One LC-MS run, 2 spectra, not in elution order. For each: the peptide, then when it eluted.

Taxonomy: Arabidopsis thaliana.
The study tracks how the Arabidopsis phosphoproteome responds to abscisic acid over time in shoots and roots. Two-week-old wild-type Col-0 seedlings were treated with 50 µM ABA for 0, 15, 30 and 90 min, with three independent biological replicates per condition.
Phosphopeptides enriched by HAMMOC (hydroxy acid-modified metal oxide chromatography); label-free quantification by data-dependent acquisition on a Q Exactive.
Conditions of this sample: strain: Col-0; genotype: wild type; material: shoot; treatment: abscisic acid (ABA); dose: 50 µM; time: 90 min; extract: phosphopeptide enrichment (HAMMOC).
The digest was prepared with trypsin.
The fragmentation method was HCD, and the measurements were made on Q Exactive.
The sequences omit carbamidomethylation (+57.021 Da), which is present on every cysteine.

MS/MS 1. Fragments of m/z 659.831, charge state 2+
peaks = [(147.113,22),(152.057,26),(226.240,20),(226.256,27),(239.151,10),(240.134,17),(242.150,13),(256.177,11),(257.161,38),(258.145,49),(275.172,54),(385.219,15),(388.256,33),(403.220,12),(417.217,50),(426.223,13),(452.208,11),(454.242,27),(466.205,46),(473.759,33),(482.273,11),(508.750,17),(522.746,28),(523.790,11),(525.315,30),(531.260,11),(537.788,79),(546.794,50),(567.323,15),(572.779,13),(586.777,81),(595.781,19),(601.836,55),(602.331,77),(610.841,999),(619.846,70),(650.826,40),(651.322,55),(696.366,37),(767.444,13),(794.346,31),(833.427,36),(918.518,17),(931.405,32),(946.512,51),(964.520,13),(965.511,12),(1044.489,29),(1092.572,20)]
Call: RVES[Phospho]LEHLQK (high, 99%)
Peak identities:
- 147.113: y1
- 239.151: b2-NH3
- 242.150: internal-LQ
- 256.177: b2
- 257.161: y2-H2O
- 258.145: y2-NH3
- 275.172: y2
- 385.219: b3
- 388.256: y3
- 417.217: b7-H3PO4 2+
- 454.242: b4-H3PO4
- 466.205: b7 2+
- 473.759: b8-H3PO4 2+
- 522.746: b8 2+
- 525.315: y4
- 537.788: b9-H3PO4 2+
- 567.323: b5-H3PO4
- 572.779: y9-H2O 2+
- 586.777: b9 2+
- 610.841: prec-H3PO4 2+
- 650.826: prec-H2O 2+
- 651.322: prec-NH3 2+
- 696.366: b6-H3PO4
- 767.444: y6
- 794.346: b6
- 833.427: b7-H3PO4
- 931.405: b7
- 946.512: b8-H3PO4
- 965.511: y8-H3PO4
- 1044.489: b8
Retention time: 31.0 min

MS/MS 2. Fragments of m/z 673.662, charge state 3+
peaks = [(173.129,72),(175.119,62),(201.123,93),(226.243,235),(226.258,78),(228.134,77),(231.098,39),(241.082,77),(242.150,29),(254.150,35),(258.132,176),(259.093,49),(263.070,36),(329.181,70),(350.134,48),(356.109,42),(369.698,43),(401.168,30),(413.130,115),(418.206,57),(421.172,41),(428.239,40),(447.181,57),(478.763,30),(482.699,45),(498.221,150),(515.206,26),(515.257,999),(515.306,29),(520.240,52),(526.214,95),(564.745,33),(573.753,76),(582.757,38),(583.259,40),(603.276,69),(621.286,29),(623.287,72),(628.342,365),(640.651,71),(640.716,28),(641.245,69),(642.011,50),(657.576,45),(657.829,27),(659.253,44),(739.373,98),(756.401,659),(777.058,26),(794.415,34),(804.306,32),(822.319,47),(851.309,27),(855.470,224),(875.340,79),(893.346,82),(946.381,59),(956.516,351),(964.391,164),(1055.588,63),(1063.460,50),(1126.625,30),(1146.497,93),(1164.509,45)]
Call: EEDGIDYAAVTVQLPGGER (high, 99%)
Peak identities:
- 173.129: internal-VT-CO
- 175.119: y1
- 201.123: internal-VT
- 228.134: internal-VQ
- 231.098: a2
- 241.082: b2-H2O
- 242.150: internal-QL
- 258.132: y5 2+
- 259.093: b2
- 329.181: internal-TVQ
- 350.134: internal-DYA
- 356.109: b3-H2O
- 369.698: y7-H2O 2+
- 401.168: internal-DGID
- 413.130: b4-H2O
- 418.206: y4
- 421.172: internal-DYAA
- 428.239: y8 2+
- 478.763: y9 2+
- 515.257: y5
- 526.214: b5-H2O
- 628.342: y6
- 641.245: b6-H2O
- 659.253: b6
- 739.373: y7-NH3
- 756.401: y7
- 804.306: b7-H2O
- 822.319: b7
- 855.470: y8
- 875.340: b8-H2O
- 893.346: b8
- 946.381: b9-H2O
- 956.516: y9
- 964.391: b9
- 1055.588: y10
- 1063.460: b10
- 1126.625: y11
- 1146.497: b11-H2O
- 1164.509: b11
Retention time: 94.0 min